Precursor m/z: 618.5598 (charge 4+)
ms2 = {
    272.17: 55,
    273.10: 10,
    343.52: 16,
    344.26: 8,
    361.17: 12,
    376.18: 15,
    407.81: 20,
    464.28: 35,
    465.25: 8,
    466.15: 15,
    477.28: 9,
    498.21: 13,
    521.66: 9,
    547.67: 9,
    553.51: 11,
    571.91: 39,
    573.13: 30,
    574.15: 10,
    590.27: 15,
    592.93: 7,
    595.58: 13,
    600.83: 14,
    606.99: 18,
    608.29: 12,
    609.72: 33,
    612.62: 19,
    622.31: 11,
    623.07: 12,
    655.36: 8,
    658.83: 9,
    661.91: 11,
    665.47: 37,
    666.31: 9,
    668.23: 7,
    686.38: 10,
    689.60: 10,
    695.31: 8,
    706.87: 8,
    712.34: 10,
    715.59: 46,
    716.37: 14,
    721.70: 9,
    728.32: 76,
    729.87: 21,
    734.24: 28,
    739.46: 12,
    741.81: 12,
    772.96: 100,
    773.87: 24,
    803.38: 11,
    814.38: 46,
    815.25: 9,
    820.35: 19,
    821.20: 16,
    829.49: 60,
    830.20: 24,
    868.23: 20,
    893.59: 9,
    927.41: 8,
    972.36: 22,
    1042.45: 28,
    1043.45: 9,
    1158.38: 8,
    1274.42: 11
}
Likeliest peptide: (tmt)-MPDLQLDWTFEEPPRDPR
Confidence in the match: secure, 99%
Elemental formula: C108[13C]4H168N27[15N]O33S
Precursor error: -2.1 ppm
Share of listed intensity explained: 48%
Source protein: Vinexin (SORBS3, O60504)
Measured neutral mass: 2470.210 Da
Order not shown by the fragments: P2-L4, W8-T9, P13-D16, P17-R18
Peaks accounted for:
  272.17 y2
  361.17 b1
  464.28 b6^2
  477.28 y11^3
  498.21 y8^2
  553.51 y13^3
  571.91 y9^2
  622.31 y10^2 or y5-H2O
  665.47 b9^2
  668.23 b4-H2O
  686.38 b4
  715.59 y11^2
  729.87 b10-H2O^2
  772.96 y12^2
  803.38 b11^2
  814.38 b5
  815.25 b5 iso1
  829.49 y13^2
  868.23 b12^2
  893.59 y14^2
  927.41 b6
  1042.45 b7
  1043.45 b7 iso1

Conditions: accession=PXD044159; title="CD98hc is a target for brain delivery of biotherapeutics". The specimen is from Homo sapiens. Cleavage enzyme: trypsin. Fragmentation was carried out by CID, with Orbitrap Fusion as the instrument. Fragments were measured at unit resolution, so match them within 0.5 m/z.